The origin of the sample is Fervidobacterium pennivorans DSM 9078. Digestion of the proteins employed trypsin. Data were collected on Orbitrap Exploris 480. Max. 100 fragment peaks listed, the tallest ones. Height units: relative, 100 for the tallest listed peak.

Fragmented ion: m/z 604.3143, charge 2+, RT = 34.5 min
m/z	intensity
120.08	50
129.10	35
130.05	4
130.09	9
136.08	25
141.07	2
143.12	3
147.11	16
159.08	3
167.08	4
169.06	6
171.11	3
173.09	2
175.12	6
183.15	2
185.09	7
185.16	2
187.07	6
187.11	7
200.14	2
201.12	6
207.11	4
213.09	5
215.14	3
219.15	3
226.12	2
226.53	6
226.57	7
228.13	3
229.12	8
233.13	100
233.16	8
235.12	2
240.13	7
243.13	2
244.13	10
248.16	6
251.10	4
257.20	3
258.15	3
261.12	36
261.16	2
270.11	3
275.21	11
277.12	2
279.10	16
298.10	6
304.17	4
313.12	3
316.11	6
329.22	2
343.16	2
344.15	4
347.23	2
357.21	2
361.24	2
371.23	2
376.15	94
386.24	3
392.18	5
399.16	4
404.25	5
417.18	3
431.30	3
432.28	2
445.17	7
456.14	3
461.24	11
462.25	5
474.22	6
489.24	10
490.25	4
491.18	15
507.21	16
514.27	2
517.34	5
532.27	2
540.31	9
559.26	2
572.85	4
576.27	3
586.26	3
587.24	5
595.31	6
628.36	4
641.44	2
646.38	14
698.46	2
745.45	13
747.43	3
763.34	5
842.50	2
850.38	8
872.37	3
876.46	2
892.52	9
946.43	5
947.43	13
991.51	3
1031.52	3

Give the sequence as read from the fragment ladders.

Precursor m/z = 604.3143, charge = 2+, neutral mass = 1206.614 Da.

Here is the y series, read from the C-terminus and starting from water plus a proton (19.018):
y1 147.11: +128.09 = K
y2 275.21: +128.10 = K
y3 404.25: +129.04 = E
y4 517.34: +113.09 = L/I
y5 646.38: +129.04 = E
y6 745.45: +99.07 = V
y7 892.52: +147.07 = F
Delta (MH+ - last y): 315.10 = a stretch that the mass alone does not identify

Reading from the N-terminal end, the b series starts at a proton (1.007):
b? 187.07: +186.06 = possibly W, or A + D, or E + G (order not shown)
b? 316.11: +129.04 = E

Together the steps give (186.06 Da)EFVELEKK, with each open stretch written as its mass. Mass does not tell L from I, so L stands for either.

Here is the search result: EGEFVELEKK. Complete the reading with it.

186.06: EG, 186.064 by calculation
The whole peptide comes to 1206.613 Da, against 1206.614 measured.

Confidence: 99%
What each peak is: immonium F 120.08 | y1-H2O 129.10 | y1-NH3 130.09 | y1 147.11 | a2 159.08 | b2-H2O 169.06 | b2 187.07 | y2-H2O 257.20 | y2 275.21 | b3-H2O 298.10 | b3 316.11 | int LEK 371.23 | y3-H2O 386.24 | y3 404.25 | b4-H2O 445.17 | y4 517.34 | precursor-H2O++ 595.31 | y5-H2O 628.36 | y5 646.38 | y6 745.45 | y7 892.52